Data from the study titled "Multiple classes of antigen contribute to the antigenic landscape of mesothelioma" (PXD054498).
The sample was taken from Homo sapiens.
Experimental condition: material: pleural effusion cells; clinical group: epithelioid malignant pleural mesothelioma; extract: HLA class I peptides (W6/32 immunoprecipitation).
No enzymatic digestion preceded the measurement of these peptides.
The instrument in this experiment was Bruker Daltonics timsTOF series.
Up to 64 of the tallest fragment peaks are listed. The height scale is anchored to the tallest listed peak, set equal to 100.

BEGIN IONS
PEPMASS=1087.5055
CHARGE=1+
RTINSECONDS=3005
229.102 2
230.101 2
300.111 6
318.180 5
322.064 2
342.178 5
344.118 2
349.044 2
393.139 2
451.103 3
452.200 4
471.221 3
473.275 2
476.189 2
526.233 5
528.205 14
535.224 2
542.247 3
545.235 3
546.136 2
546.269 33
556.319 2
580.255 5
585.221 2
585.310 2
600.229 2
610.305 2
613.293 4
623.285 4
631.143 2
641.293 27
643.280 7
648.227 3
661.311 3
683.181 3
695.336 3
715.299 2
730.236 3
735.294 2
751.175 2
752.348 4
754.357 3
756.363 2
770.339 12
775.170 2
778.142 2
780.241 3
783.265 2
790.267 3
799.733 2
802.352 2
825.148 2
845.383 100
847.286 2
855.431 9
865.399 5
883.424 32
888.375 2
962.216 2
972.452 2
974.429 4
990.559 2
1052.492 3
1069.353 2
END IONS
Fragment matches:
229.102 → internal PM
318.180 → y2
528.205 → internal PSDPM
542.247 → b5
546.269 → y4
641.293 → internal PSDPML
643.280 → y5-H2O
661.311 → y5
770.339 → b7
845.383 → y7
855.431 → a8
865.399 → b8-H2O
883.424 → b8
974.429 → y8
Best candidate: LEPSDPMLW [confident, 99%]
Modified residues: none
Formula: C50H74N10O15S
Matched intensity: 66%
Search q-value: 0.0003
Precursor neutral mass: 1086.498 Da
Residues whose order the peaks leave open: P3-S4, P6-M7